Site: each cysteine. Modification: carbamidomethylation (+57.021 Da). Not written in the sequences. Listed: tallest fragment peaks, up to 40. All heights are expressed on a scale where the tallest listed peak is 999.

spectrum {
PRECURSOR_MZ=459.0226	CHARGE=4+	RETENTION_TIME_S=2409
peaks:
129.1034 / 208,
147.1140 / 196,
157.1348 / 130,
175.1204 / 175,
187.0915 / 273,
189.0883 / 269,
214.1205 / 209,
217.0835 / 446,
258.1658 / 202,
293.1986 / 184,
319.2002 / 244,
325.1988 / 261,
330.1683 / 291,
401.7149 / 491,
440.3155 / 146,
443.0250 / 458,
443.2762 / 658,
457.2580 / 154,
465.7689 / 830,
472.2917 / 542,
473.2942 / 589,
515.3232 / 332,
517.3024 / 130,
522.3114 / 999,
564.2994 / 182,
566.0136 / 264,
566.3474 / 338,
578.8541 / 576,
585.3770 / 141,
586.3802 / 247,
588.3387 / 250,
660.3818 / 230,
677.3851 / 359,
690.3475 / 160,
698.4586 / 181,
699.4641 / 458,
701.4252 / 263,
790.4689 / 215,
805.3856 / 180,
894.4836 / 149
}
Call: M[Oxidation]IRFILIQNRAGKTR
Confidence: good, 90%
Modifications: oxidation on M1
Molecular formula: C80H141N27O20S
Explained intensity: 37%
Cleavages seen: 5 of 14
Order not fixed by the main ion series: M1-F4, Q8-T14
Explained peaks:
y_1	175.1204
y_8++	465.7689
y_9++	522.3114
y_10++	578.8541
b_4	564.2994
b_5	677.3851
b_6	790.4689
y_4-H2O	443.2762
y_8-NH3++	457.2580
precursor-CH4SO++++	443.0250

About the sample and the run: Taxonomy: Homo sapiens. Protease used: trypsin. Fragmentation was carried out by HCD.